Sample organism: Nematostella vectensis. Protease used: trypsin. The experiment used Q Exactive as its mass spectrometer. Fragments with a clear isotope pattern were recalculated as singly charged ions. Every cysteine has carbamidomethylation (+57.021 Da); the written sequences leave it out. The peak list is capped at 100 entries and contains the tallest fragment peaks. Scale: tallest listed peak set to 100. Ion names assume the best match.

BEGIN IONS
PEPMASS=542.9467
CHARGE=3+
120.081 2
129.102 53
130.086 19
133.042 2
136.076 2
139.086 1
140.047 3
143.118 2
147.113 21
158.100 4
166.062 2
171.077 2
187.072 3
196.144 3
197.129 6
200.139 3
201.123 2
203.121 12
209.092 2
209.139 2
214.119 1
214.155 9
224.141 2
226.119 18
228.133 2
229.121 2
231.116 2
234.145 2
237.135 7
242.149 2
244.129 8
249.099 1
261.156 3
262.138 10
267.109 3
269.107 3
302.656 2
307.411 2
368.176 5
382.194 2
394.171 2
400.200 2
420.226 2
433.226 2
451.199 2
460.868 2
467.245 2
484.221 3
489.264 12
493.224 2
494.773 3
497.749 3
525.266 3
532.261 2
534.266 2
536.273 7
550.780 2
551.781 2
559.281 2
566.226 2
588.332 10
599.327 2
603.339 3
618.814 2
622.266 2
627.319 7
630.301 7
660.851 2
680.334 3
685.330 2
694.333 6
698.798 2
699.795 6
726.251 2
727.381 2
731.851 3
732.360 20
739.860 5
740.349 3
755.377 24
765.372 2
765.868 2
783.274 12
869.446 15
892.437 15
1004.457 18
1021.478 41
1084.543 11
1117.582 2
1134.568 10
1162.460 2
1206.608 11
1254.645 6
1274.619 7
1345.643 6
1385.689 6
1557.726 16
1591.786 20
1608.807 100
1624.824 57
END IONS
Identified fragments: {"147.113": "y(1)", "262.138": "y(2)", "489.264": "y(4)", "588.332": "y(5)", "494.773": "y(9) 2+", "1117.582": "y(10)", "1254.645": "y(11)", "1385.689": "y(12)", "242.149": "b(2)", "129.102": "y(1)-H2O", "130.086": "y(1)-NH3", "244.129": "y(2)-H2O", "550.780": "y(10)-NH3 2+", "618.814": "y(11)-H2O 2+", "224.141": "b(2)-H2O", "493.224": "b(4)-NH3", "622.266": "b(5)-NH3", "1021.478": "b(9)-H2O", "731.851": "b(13)-H2O 2+", "214.155": "a(2)"}
Top candidate: QLMHETGNKVNIDK (secure)
Formula: C68H115N21O23S
Bond coverage: 8 of 13
Protein match: EF-hand domain-containing protein (NEMVEDRAFT_v1g74684, A7RJ74)
Location: 103-116
Species: Nematostella vectensis
Measured neutral mass: 1625.818 Da